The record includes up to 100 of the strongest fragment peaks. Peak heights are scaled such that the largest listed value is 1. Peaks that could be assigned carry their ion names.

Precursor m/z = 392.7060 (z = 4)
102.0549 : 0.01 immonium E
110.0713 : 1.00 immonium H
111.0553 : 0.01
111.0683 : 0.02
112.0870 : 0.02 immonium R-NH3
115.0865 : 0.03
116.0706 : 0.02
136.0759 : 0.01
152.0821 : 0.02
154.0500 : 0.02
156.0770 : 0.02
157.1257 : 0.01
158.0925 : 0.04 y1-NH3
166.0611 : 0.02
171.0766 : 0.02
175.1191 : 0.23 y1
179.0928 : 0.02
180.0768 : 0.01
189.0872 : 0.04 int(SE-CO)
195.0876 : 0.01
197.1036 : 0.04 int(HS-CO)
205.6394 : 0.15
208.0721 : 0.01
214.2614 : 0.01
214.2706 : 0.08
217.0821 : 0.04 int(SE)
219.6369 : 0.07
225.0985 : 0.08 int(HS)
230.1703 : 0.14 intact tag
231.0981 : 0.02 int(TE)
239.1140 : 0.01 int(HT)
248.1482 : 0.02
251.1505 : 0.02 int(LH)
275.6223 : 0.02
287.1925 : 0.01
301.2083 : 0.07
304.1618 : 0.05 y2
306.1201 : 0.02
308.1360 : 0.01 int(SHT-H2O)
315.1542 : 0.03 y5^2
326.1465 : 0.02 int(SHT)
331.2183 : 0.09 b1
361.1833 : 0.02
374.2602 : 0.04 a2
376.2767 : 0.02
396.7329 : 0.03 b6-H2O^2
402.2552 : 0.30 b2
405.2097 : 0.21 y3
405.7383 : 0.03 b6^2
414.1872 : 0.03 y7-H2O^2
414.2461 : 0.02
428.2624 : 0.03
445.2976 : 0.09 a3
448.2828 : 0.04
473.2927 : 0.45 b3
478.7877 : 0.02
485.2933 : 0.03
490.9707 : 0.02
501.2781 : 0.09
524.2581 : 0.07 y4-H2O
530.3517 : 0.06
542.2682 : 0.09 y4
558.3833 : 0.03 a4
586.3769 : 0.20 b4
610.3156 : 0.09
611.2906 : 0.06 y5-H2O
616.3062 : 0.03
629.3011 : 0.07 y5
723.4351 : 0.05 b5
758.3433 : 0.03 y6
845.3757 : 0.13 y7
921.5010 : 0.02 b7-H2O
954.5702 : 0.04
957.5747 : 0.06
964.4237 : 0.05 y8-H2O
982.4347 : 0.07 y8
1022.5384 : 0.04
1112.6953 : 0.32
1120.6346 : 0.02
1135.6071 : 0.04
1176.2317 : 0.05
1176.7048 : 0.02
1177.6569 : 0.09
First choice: [TMT6plex]-TAALHSESHTER
Reliability: 99%
Modifications: a TMT 6/10/11-plex tag on the N-terminus
Molecular formula: C62[13C]4H107N20[15N]O23
Calculated monoisotopic mass: 1566.7953 Da
Mass error: -0.3 ppm
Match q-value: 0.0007
Protein match: Liprin-beta-2 (PPFIBP2, Q8ND30)
Location: 264-275
Observed mass: 1566.795 Da
Order taken from the database: none

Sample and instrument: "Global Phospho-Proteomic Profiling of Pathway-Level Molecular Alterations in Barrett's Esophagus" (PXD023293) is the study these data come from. The biological material was derived from Homo sapiens. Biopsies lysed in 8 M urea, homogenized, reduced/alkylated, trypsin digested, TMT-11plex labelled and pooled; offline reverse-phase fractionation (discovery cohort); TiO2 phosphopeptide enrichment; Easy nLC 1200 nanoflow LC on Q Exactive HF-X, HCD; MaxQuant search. Experimental condition: material: esophageal biopsy; multiplexed: Barrett's esophagus, paired adjacent normal and non-Barrett's control biopsies. Proteolysis was carried out with trypsin. MS used: Q Exactive HF-X. Where isotope peaks gave a fragment's charge, it was converted to its singly charged m/z.